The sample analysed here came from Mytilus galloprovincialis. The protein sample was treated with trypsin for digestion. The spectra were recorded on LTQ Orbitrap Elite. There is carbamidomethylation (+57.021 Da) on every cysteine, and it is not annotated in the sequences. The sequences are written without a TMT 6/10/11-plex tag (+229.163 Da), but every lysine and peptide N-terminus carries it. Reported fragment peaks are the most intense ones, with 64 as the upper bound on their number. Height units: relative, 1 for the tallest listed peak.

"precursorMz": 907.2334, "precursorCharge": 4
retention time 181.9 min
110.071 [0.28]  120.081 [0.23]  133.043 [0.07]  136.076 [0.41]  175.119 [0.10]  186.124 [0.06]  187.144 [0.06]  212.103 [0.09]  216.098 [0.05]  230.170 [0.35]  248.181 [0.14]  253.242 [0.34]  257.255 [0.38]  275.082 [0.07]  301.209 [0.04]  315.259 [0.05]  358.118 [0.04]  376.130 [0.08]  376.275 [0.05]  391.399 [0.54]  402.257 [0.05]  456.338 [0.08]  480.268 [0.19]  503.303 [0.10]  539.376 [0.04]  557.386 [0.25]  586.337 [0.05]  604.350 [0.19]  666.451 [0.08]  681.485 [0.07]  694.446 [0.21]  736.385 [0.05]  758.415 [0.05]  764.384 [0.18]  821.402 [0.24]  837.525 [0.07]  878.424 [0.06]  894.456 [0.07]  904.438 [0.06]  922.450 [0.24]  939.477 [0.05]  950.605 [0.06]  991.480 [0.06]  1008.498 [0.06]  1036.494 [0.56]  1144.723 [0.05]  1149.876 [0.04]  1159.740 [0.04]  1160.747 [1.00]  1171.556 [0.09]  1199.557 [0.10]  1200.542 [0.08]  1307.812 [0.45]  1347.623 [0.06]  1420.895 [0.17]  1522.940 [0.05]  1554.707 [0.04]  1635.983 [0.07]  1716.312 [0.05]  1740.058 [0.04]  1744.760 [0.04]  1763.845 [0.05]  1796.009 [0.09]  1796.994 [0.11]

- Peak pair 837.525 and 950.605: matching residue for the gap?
  With a residue mass of 113.084, leucine or isoleucine (L/I) matches the gap of 113.080.

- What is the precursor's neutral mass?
  3624.904 Da, found by subtracting 1.00728 from the m/z and multiplying the difference by 4.

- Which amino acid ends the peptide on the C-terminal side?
  Arginine, symbol R.

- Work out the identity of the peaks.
  y1 = 175.119, y4 = 480.268, y5 = 837.525, y6 = 950.605, y8 = 1160.747, y9 = 1307.812, y10 = 1420.895, y12 = 1635.983, y13 = 1796.009, b1 = 301.209, b2 = 402.257, b3 = 503.303, b4 = 604.350, b5 = 764.384, b6 = 821.402, b7 = 922.450, b8 = 1036.494, b9 = 1199.557, b4-H2O = 586.337, b7-H2O = 904.438, a5 = 736.385, a7 = 894.456, a8 = 1008.498, a9 = 1171.556, internal TN = 216.098, internal CN = 275.082, internal CNT-H2O = 358.118, internal CNT = 376.130, internal PLLK = 681.485, immonium H = 110.071, immonium F = 120.081, immonium C(cam) = 133.043, immonium Y = 136.076, intact tag = 230.170

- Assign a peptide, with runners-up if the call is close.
  ATTTCGTNYFGTLNVCNTLFPLLKPHAR
Chance of being right: 0.99